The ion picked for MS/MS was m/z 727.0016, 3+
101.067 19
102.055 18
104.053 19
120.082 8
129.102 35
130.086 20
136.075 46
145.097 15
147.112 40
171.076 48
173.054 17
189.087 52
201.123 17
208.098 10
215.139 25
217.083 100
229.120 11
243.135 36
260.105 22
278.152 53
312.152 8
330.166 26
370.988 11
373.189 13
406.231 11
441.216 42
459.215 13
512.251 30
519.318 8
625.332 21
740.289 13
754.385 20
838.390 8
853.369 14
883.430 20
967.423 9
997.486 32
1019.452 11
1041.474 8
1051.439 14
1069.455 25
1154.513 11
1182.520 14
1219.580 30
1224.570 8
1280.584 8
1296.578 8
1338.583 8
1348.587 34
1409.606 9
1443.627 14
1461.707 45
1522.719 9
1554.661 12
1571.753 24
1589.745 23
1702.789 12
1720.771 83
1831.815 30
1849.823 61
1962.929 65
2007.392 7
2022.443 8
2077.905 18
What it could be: not identified

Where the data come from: The digestion used trypsin. MS used: Q Exactive.